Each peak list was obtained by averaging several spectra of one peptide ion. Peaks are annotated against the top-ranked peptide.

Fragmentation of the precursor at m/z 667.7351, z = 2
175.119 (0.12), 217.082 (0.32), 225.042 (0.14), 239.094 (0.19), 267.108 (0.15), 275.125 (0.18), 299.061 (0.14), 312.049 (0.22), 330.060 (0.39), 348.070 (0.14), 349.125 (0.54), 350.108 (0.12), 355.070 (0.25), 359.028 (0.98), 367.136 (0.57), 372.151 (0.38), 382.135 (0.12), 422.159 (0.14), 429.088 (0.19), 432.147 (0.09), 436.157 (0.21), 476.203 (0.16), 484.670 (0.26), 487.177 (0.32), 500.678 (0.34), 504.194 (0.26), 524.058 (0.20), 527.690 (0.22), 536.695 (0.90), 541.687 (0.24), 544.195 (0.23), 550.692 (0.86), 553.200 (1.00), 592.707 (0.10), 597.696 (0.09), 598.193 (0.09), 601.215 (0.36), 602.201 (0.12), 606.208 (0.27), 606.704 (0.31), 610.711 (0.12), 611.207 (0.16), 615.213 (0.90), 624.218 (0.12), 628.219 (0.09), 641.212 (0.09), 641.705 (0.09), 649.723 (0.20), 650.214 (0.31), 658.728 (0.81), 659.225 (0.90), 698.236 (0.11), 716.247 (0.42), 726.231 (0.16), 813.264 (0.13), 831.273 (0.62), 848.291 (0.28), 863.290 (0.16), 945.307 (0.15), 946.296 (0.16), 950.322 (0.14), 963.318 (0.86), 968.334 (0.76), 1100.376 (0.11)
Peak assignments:
y2-H2O	217.082
internal-HE	267.108
internal-HH	275.125
b3-H2O	349.125
b3-NH3	350.108
b3	367.136
y3	372.151
internal-DHE	382.135
a4	476.203
y9++	484.670
y4	487.177
b4	504.194
b10-H2O++	541.687
y10-H2O++	544.195
b10++	550.692
y10++	553.200
b5-H2O	601.215
y5	602.201
b11-H2O++	606.208
b11-NH3++	606.704
y11++	610.711
y11++ isotope	611.207
b11++	615.213
y6-H2O	641.212
precursor-H2O++	658.728
y6	659.225
y7-H2O	698.236
y7	716.247
y8-H2O	813.264
y8	831.273
b8	848.291
b9-H2O	945.307
b9-NH3	946.296
y9-H2O	950.322
b9	963.318
y9	968.334
b10	1100.376
Best candidate: NDHHDGGDDHES 99%
Modified residues: none | Calculated mass: 1333.4555 Da | Explained intensity: 68% | Source protein: Hydrogenase-2 operon protein HybA (hybA, P0AAJ8) | Location: 317-328 | Taxon: Escherichia coli | Stretches of unproven order: none

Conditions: Sample origin: Escherichia coli. How were the ions fragmented? By HCD.